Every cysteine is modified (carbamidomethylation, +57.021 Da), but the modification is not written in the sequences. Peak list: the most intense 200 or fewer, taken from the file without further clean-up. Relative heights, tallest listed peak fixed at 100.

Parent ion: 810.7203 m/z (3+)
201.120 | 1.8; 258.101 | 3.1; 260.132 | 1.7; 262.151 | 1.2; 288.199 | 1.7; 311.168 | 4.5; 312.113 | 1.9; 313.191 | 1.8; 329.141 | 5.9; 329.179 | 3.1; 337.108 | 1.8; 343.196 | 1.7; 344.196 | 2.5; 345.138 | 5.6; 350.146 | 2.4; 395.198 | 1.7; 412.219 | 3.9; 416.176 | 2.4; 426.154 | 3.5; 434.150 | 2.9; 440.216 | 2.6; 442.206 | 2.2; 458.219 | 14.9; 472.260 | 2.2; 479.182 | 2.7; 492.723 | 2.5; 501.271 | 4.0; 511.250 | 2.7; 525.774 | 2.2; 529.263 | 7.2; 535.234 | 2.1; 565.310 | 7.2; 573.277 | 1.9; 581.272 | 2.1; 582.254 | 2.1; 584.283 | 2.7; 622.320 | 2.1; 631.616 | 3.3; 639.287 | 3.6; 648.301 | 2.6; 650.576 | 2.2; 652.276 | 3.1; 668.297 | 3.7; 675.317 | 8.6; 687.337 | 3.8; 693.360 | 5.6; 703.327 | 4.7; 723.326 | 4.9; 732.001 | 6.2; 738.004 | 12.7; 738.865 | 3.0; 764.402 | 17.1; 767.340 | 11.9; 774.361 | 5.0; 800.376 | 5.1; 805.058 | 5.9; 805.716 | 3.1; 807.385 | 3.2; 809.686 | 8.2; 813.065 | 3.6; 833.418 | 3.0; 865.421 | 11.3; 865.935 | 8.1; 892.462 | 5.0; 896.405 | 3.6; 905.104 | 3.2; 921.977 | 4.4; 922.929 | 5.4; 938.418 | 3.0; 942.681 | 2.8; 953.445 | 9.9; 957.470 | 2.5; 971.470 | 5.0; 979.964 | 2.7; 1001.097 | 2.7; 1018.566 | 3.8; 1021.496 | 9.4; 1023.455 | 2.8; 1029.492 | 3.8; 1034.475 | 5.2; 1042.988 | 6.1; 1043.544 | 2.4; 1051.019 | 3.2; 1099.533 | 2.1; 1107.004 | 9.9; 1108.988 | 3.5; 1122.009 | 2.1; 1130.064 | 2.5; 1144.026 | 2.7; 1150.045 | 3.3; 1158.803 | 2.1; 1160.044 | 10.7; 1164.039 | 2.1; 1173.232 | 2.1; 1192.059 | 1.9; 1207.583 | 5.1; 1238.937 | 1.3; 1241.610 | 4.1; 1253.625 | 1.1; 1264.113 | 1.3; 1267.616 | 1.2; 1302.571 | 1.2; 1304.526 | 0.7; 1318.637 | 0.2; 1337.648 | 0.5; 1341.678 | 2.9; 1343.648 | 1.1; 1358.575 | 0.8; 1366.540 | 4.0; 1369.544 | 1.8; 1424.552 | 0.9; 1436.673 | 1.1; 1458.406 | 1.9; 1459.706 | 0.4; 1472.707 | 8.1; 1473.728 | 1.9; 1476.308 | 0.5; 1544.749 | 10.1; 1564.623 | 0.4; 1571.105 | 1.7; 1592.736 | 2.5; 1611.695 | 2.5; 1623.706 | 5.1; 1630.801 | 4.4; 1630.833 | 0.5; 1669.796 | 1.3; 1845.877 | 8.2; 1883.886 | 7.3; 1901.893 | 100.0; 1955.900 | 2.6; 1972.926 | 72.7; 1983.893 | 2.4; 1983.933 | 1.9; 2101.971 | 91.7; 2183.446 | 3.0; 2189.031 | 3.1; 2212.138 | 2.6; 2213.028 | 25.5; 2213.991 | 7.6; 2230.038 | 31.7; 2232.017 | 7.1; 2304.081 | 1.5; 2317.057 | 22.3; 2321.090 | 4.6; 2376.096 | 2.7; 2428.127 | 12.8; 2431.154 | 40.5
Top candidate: LSQEAGDVSAHQWEQAQNYLR (prob. 99%)
Formula: C104H156N32O36
Theoretical neutral mass: 2429.1360 Da
Matched intensity: 56%
Protein match: Matrilysin (Mmp7, Q10738)
Residues: 20-40
Protein's organism: Mus musculus
Neutral mass: 2429.139 Da
Assignments: y2 288.199, y4 565.310, y5 693.360, y6 764.402, y7 892.462, y8 1021.496, y8++ 511.250, y9 1207.583, y11 1472.707, y13 1630.801, y14++ 865.421, y15++ 922.929, y16 1901.893, y17 1972.926, y18 2101.971, y19 2230.038, y20 2317.057, b2 201.120, b3 329.179, b4 458.219, b5 529.263, b8 800.376, y10-NH3 1318.637, y13-NH3++ 807.385, y16-H2O 1883.886, y17-NH3 1955.900, y18-NH3++ 1042.988, y19-NH3 2213.028, y19-NH3++ 1107.004, y20-H2O++ 1150.045, b3-H2O 311.168, b4-H2O 440.216, prec-NH3+++ 805.058, internal SQE 345.138, internal SQEA 416.176, internal QAQN 442.206

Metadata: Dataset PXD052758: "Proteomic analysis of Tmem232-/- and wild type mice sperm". Material from Mus musculus was analysed. Experimental condition: material: sperm from caudal epididymis; time: 8 weeks old; multiplexed genotypes: Tmem232 knockout and wild type. The protein sample was treated with trypsin for digestion. Run on timsTOF Pro. Peaks come from MaxQuant's processed lists, in which most multiply charged fragments are given as 1+.